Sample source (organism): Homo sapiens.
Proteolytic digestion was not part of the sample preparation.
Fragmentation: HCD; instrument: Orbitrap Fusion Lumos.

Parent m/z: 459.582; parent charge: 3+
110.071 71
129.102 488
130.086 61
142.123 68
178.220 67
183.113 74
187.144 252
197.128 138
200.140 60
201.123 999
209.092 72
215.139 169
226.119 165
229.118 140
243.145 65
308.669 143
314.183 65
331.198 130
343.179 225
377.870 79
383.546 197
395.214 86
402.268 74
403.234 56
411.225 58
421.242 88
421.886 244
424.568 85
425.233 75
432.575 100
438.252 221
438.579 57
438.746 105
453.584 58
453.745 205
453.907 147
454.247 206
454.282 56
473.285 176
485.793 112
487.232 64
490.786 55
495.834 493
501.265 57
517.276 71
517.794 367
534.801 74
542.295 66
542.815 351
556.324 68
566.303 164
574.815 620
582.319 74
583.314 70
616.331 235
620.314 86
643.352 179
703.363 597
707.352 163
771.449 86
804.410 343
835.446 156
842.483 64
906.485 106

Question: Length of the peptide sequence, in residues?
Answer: A total of 12 residues.

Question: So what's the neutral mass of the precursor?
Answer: In daltons, 1375.724, from (m/z − 1.00728) × 3.

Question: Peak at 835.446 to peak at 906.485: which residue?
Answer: Gap 71.039: alanine (A), residue mass 71.037.

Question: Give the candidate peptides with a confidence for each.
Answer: DLNKAKSM[Oxidation]GQRL
ID confidence: 99%

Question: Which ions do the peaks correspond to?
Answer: 201.123 [a2] | 574.815 [y10++] | 517.794 [y9++] | 542.815 [y10-CH4SO++] | 438.252 [p-CH4SO+++] | 454.247 [y8++ 13C] | 453.745 [y8++] | 383.546 [y10+++] | 643.352 [y6-CH4SO] | 473.285 [y4] | 566.303 [y10-NH3++] | 707.352 [y6] | 835.446 [y7] | 453.907 [p-NH3+++] | 229.118 [b2] | 485.793 [y9-CH4SO++] | 906.485 [y8] | 421.242 [y11+++] | 620.314 [y5] | 771.449 [y7-CH4SO] | 556.324 [y5-CH4SO] | 542.295 [b5] | 314.183 [NKA internal] | 842.483 [y8-CH4SO] | 453.584 [p-H2O+++]